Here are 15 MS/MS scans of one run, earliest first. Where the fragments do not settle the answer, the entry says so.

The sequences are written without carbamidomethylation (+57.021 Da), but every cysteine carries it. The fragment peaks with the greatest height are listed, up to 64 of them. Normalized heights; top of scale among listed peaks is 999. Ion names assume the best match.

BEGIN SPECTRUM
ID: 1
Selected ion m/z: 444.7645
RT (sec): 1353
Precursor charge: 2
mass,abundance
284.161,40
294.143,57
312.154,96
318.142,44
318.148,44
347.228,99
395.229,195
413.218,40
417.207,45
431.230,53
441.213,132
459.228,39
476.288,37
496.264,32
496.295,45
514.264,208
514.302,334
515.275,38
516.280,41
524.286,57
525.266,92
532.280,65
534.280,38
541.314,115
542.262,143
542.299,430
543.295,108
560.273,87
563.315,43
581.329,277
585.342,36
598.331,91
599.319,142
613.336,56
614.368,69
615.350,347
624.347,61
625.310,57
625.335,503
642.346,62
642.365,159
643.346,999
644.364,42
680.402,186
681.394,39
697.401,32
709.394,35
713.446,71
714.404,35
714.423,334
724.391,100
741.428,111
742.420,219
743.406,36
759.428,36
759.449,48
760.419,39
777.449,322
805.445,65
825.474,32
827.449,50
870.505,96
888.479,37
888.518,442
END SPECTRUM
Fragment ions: none
Peptide candidates: unassigned

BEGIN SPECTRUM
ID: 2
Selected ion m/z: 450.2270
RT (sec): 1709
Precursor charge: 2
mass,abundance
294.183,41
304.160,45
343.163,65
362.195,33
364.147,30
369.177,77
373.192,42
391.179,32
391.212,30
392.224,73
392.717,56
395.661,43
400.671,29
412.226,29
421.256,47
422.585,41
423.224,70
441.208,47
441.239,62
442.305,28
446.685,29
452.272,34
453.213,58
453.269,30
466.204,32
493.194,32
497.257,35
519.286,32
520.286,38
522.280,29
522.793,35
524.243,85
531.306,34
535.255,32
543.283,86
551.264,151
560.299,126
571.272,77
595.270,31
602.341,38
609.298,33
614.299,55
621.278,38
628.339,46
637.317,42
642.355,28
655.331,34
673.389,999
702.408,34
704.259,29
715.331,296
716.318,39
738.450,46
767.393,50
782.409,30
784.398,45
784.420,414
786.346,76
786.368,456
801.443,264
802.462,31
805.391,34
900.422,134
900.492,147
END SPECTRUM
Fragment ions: y2+ +FK (294.183), y3+ +E (423.224), y5+ +YE (715.331), y6+ +A (786.368)
Peptide candidates:
1) IAYEEFK - 0.55

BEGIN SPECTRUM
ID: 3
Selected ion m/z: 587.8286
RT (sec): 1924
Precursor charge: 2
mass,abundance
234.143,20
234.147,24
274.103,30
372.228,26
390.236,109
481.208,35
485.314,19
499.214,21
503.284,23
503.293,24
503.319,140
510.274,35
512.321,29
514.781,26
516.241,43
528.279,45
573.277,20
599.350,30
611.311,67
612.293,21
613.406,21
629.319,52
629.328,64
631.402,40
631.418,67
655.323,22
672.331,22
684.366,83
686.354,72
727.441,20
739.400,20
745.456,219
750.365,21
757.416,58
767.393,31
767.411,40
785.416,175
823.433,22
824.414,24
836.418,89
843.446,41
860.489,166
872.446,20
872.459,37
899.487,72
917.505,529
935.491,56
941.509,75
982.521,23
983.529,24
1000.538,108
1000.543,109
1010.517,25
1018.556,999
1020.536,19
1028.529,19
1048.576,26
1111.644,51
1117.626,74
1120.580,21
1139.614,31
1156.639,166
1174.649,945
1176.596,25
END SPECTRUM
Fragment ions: none
Peptide candidates: no confident match

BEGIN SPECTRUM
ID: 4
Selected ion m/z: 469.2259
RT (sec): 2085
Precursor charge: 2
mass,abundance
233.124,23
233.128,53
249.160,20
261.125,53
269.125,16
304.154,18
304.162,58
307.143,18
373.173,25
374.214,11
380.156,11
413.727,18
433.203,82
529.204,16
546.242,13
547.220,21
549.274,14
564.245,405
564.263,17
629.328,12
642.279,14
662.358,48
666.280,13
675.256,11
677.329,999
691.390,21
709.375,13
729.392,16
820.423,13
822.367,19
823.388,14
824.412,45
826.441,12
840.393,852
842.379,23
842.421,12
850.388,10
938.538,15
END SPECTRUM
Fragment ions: none
Peptide candidates: unknown

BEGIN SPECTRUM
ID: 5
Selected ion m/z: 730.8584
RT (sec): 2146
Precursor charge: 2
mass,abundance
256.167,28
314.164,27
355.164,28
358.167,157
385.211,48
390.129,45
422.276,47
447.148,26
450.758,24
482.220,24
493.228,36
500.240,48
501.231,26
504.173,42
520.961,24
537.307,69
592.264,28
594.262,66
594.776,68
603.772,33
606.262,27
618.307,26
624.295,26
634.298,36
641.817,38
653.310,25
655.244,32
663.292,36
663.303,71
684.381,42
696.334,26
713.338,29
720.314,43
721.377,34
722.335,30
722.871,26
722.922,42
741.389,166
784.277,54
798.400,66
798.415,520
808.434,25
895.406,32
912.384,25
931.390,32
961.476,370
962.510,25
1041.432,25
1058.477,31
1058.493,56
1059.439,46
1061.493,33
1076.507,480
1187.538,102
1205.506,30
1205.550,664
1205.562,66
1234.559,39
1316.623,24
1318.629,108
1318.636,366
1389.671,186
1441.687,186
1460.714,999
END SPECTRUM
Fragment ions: none
Peptide candidates: none found

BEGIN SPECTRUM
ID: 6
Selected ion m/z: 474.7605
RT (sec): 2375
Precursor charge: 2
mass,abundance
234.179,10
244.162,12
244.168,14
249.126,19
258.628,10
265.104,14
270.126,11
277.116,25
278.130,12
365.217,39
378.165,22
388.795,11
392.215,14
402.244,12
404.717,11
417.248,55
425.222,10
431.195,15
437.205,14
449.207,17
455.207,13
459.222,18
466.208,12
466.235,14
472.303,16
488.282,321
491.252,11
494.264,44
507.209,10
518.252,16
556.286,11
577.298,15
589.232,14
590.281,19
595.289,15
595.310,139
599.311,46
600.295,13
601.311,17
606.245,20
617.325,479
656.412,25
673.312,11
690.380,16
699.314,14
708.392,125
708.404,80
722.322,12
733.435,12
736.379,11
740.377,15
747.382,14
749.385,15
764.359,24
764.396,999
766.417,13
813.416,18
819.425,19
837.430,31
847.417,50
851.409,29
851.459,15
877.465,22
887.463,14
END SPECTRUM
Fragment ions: y3+ +LER (417.248), y4+ +A (488.282), y5+ +E (617.325), y6+ +F (764.396), y7+ +L (877.465), y5-H2O+ (599.311), y5-NH3+ (600.295), internal FE-CO (249.126), internal FE (277.116)
Peptide candidates:
1) ALFEALER - 0.90
Theoretical neutral mass: 947.5076 Da
Bond coverage: 5 of 7
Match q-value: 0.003
Protein: 4-hydroxyphenylpyruvate dioxygenase (hppD, A0A3M7THX7)

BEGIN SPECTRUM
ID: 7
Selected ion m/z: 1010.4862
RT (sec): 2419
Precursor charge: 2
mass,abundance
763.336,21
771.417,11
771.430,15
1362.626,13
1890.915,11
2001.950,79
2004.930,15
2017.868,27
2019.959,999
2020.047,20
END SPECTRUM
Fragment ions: precursor+ (2019.959)
Peptide candidates:
1) DVDIYVYLYELM[Oxidation]PNEK - 0.30

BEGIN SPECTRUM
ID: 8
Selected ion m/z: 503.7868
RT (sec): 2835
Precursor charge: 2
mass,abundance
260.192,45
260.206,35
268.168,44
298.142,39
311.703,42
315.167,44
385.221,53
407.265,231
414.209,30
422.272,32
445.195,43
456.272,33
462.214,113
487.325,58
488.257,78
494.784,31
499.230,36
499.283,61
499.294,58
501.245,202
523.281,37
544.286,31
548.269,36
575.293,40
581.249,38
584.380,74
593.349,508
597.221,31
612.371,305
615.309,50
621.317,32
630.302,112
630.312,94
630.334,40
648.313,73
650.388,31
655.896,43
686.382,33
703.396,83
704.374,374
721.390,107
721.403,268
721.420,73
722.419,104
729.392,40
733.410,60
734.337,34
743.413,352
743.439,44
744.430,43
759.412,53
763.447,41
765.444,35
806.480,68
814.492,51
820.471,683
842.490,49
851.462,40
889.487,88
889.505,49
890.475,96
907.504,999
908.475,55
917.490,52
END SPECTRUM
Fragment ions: y3+ +FLK (407.265), y4+ +W (593.349), y5+ +Q (721.403), y6+ +V (820.471), y7+ +S (907.504), y5-NH3+ (704.374), y7-H2O+ (889.487), y7-NH3+ (890.475), b3-H2O+ (268.168), precursor-H2O++ (494.784), internal SVQ (315.167), internal QWF (462.214), internal SVQW (501.245)
Peptide candidates:
1) VSVQWFLK - 0.90
Theoretical neutral mass: 1005.5648 Da
Bond coverage: 5 of 7
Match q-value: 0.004
Protein: Valine--tRNA ligase (valS, A0A3M7L923)

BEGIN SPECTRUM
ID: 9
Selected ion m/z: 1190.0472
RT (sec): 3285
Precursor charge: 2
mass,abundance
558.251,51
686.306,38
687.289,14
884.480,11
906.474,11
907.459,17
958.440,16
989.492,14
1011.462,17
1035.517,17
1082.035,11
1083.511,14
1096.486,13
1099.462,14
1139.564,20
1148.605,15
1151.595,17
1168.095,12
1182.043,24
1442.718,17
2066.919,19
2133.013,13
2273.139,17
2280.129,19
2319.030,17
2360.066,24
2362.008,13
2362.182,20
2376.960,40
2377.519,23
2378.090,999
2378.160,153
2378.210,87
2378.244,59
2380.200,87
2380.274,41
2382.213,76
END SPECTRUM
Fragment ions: none
Peptide candidates: unidentified
Some peaks fit a peptide that may have been co-isolated: TDAAAQQSYYMIEGFNEALQK (2+), giving b6+ (558.251), b7+ (686.306), y8+ (906.474), y9+ (1035.517), b10+ (1099.462)

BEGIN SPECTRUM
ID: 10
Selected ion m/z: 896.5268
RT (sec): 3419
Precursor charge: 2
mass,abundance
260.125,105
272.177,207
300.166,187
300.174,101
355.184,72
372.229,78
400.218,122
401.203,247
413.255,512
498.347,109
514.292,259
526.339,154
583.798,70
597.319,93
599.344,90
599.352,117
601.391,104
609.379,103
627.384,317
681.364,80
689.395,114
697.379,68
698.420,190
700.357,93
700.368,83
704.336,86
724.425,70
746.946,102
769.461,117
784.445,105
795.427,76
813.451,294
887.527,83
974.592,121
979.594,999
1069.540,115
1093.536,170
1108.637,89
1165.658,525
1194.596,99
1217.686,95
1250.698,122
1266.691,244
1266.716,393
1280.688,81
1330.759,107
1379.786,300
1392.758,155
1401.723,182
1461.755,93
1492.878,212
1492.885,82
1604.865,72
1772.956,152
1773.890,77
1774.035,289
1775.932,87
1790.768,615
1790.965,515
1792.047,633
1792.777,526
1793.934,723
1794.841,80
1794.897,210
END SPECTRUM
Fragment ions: none
Peptide candidates: no reliable match

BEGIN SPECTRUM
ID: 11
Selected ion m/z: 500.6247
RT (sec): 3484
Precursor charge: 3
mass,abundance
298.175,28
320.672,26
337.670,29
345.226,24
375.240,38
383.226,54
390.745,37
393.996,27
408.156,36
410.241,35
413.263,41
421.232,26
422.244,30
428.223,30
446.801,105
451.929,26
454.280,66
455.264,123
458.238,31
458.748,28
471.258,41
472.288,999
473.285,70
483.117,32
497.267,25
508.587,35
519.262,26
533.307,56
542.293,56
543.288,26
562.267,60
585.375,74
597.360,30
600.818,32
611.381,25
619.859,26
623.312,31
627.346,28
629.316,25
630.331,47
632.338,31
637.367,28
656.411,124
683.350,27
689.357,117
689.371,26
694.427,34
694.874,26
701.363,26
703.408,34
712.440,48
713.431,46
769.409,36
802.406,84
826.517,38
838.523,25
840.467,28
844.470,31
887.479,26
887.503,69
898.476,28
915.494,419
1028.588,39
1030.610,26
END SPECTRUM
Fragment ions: none
Peptide candidates: none found

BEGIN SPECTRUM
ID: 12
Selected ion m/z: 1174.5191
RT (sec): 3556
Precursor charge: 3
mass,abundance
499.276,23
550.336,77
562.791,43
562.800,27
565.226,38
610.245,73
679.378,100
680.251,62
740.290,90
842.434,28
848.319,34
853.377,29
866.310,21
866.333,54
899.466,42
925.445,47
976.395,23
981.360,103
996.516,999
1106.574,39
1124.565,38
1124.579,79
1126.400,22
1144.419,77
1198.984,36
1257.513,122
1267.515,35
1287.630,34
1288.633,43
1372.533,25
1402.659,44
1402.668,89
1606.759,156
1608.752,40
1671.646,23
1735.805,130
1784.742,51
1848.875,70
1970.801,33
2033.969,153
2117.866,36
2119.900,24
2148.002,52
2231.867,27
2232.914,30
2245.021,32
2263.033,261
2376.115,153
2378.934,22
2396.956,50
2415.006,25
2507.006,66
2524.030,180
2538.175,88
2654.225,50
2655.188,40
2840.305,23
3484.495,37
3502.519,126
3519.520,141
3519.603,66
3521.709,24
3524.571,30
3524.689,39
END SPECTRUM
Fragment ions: none
Peptide candidates: none found
Some peaks fit a peptide that may have been co-isolated: ESFSNDWDYIDNGQIEGFDYQPGYEYVLR (3+), giving y4+ (550.336), b5+ (565.226), y5+ (679.378), b6+ (680.251), b7+ (866.333), y7+ (899.466), b8+ (981.360), y8+ (996.516), y9+ (1124.579), b9+ (1144.419), b10+ (1257.513), y10+ (1287.630), b11+ (1372.533), y11+ (1402.668), y13+ (1606.759), b14+ (1671.646), y14+ (1735.805), b15+ (1784.742), y15+ (1848.875), b17+ (1970.801), y17+ (2033.969), b18+ (2117.866), y18+ (2148.002), y19+ (2263.033), y20+ (2376.115), b21+ (2524.030)

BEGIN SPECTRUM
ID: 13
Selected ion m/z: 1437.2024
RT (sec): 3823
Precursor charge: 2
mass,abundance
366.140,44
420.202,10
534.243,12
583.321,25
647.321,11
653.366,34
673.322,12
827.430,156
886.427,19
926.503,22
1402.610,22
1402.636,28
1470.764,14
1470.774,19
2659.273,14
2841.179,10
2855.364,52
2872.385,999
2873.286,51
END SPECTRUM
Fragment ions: none
Peptide candidates: unknown

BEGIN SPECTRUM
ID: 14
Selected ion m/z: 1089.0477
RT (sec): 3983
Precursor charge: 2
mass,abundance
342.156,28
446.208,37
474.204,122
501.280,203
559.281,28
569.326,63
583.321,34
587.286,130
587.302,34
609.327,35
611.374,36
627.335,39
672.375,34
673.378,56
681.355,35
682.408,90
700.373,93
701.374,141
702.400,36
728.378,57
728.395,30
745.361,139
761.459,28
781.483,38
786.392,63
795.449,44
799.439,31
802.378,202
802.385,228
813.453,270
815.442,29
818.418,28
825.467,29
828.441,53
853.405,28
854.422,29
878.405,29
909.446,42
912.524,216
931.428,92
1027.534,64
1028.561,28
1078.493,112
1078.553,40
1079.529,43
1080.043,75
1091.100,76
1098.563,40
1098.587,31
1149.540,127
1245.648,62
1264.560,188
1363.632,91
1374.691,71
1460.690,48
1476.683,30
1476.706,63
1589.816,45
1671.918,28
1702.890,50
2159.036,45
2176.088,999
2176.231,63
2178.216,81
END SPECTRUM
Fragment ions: none
Peptide candidates: no peptide assigned
Some peaks fit a peptide that may have been co-isolated: MADGVLLLVDAFEGPM[Oxidation]PQTR (2+), giving b5+ (474.204), y4+ (501.280), b6+ (587.286), b7+ (700.373), y6+ (745.361), y7+ (802.385), b8+ (813.453), b9+ (912.524), y8+ (931.428), y9+ (1078.493), b11+ (1098.587), y10+ (1149.540), b12+ (1245.648), y11+ (1264.560), y12+ (1363.632), b13+ (1374.691), y13+ (1476.706), y15+ (1702.890)

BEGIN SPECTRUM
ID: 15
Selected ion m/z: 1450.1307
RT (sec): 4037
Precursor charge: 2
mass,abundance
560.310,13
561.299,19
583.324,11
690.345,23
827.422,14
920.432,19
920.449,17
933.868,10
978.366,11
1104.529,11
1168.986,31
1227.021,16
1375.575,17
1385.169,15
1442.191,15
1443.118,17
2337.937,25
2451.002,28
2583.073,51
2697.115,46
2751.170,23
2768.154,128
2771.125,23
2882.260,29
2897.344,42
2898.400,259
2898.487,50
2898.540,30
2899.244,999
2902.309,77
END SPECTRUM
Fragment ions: none
Peptide candidates: no reliable match

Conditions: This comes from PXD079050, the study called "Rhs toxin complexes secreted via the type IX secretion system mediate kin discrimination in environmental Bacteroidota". The sample was obtained from Chryseobacterium nematophagum. Overnight culture supernatants were filtered and proteins precipitated with TCA, then digested with trypsin by FASP. Peptides were run by nanoLC on a C18 Aurora column coupled to a timsTOF HT in DDA-PASEF mode. Sample conditions: material: culture supernatant (secreted proteins); time: overnight culture; extract: TCA precipitation. Enzyme used for proteolysis: trypsin. What were the spectra measured on? timsTOF HT.